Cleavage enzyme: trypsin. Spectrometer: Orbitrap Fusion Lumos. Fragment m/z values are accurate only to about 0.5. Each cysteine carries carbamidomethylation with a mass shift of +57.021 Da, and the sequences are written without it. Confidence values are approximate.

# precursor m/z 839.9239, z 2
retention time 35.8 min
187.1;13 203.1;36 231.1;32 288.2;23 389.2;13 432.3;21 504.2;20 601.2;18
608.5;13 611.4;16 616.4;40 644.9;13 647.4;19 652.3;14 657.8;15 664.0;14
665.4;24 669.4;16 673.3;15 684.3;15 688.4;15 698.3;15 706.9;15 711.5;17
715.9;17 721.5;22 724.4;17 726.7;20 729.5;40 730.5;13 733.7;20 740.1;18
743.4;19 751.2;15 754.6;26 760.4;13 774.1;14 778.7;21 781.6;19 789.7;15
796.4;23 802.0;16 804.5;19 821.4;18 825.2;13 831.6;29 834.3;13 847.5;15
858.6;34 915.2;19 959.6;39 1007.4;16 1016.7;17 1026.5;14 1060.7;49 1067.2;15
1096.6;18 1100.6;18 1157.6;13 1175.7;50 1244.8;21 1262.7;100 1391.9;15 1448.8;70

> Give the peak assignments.
432.3 y4 | 616.4 y6 +LA | 729.5 y7 +L | 858.6 y8 +E | 959.6 y9 +T | 1060.7 y10 +T | 1175.7 y11 +D | 1262.7 y12 +S | 1391.9 y13 +E | 1448.8 y14 +G | 789.7 y15²⁺ +E | 231.1 b2 +TE | 288.2 b3 +G | 504.2 b5 +ES | 821.4 b8 +DTT | 203.1 a2 | 389.2 a4 | 730.5 y7 iso1

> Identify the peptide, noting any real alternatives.
TEGESDTTELLATIAK, 99%

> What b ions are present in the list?
b2, b3, b5 and b8.

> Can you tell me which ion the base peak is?
Ion y12 is the peak at m/z 1262.7: the last 12 residues (SDTTELLATIAK), charge 1+.

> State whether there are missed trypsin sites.
Missed sites: 0.

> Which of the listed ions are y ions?
y4, y6, y7, y8, y9, y10, y11, y12, y13, y14 and y15.